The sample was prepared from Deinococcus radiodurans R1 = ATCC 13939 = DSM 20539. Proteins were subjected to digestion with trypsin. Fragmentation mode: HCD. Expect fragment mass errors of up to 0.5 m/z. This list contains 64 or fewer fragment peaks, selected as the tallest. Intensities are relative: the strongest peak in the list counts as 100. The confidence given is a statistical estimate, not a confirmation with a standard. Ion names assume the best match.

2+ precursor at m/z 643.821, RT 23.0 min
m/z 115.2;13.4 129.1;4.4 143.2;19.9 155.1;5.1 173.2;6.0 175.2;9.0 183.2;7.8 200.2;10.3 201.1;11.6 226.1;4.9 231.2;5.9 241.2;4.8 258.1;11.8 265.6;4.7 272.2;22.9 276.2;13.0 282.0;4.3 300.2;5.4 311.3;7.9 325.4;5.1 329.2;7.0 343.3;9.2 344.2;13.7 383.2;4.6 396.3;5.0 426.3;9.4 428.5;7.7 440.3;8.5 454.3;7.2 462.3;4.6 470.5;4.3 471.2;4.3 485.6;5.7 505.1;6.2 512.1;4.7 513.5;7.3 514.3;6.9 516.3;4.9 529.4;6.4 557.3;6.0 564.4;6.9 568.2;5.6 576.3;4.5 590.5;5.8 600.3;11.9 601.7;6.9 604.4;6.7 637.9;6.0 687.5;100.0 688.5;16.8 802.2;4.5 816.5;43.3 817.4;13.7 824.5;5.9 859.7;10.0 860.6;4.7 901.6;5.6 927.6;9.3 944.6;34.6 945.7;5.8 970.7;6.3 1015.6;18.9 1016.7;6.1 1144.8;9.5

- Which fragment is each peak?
  y1 = 175.2, y2 = 276.2, y4 = 462.3, y5 = 590.5, y6 = 687.5, y6++ = 344.2, y7 = 816.5, y8 = 944.6, y9 = 1015.6, y10 = 1144.8, b2 = 143.2, b3 = 272.2, b4 = 343.3, b5 = 471.2, b6 = 600.3, y8-NH3 = 927.6, b5-NH3 = 454.3, a2 = 115.2, y6 isotope = 688.5, y7 isotope = 817.4, y8 isotope = 945.7, y9 isotope = 1016.7

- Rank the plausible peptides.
  AAEAQEPQSVTR
Confidence in the match: 99%

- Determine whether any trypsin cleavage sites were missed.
  It has none.

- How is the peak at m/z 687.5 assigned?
  The ion at m/z 687.5 is y6, corresponding to the last 6 residues (PQSVTR), charge 1+.

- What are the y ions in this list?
  y1, y2, y4, y5, y6, y7, y8, y9 and y10.

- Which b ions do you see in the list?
  b2, b3, b4, b5 and b6.